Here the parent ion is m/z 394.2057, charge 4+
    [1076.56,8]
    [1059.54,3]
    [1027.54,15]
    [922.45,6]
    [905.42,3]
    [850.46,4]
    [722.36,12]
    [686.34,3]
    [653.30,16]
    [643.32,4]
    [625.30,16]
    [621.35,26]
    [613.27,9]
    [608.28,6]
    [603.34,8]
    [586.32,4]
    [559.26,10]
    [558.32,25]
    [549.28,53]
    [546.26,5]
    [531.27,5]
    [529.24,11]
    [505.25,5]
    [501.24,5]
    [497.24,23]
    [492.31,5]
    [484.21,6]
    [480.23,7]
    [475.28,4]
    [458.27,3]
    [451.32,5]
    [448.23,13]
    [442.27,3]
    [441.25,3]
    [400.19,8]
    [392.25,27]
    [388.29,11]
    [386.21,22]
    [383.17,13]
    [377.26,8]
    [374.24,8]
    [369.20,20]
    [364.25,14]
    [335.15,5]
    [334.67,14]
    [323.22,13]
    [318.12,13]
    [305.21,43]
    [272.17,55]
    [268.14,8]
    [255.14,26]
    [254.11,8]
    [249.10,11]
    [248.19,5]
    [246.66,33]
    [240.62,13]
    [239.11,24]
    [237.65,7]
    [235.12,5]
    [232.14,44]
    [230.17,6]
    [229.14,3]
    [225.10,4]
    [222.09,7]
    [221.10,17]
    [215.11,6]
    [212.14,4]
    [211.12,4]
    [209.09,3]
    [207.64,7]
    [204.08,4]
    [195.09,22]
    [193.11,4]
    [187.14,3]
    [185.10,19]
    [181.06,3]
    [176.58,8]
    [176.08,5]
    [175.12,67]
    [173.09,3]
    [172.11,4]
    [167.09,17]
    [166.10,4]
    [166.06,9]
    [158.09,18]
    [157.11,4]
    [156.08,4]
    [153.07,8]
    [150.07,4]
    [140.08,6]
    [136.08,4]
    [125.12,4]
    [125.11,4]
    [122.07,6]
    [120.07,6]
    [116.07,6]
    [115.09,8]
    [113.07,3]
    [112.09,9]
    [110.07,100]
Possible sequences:
- QRDEK[+304.2071]DEHGR, very high
Chemical formula: C57[13C]7H105N21[15N]2O23
Calculated mass: 1572.7929 Da
Error: +0.5 ppm
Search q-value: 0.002
Source protein: Heterogeneous nuclear ribonucleoprotein U-like protein 2 (Hnrnpul2, Q00PI9)
Residues: 201-210
Organism: Mus musculus
Observed mass: 1572.794 Da
Assigned peaks: 110.07 -> imm(H), 112.09 -> imm(R-NH3), 157.11 -> y1-H2O, 158.09 -> y1-NH3, 175.12 -> y1, 185.10 -> y3++, 215.11 -> y2-NH3, 232.14 -> y2, 240.62 -> y4-H2O++, 268.14 -> b2-NH3, 305.21 -> tag ion, 369.20 -> y3, 383.17 -> b3-NH3, 400.19 -> b3, 480.23 -> y4-H2O, 501.24 -> a4, 529.24 -> b4, 613.27 -> y5, 1059.54 -> b6-NH3, 1076.56 -> b6

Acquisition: The specimen is from Mus musculus. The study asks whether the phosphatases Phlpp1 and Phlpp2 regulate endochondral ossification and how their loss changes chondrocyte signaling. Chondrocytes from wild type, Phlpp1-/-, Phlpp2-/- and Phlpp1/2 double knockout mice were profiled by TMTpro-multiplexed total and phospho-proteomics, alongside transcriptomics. Sample conditions: material: chondrocytes; extract: total protein (unenriched); fraction: 02. Protease: trypsin. The measurements were made on Orbitrap Fusion Lumos.